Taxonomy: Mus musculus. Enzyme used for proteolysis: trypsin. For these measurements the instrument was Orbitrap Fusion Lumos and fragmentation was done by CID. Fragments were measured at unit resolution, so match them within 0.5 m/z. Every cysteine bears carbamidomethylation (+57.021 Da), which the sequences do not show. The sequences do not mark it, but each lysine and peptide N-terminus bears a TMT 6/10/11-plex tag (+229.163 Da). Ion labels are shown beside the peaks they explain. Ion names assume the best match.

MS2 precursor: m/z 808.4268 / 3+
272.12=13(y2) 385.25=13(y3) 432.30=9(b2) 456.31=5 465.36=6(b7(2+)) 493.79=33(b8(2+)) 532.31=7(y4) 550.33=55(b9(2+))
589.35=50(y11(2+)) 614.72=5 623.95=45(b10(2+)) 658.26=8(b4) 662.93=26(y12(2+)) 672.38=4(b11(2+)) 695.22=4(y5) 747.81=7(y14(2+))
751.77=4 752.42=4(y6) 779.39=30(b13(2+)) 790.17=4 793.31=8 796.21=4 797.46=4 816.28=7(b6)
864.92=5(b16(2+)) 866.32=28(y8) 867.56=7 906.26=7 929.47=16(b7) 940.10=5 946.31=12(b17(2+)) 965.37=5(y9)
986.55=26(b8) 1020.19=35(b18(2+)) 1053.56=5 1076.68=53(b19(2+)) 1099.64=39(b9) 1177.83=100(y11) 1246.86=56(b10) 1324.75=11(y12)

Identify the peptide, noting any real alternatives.
AMPETGIGLFPDVGGGYFLPR, secure

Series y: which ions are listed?
y2, y3, y4, y5, y6, y8, y9, y11, y12 and y14.

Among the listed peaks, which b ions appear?
b2, b4, b6, b7, b8, b9, b10, b11, b13, b16, b17, b18 and b19.

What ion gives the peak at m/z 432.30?
Identity of m/z 432.30: b2 - the first 2 residues (AM), charge 1+.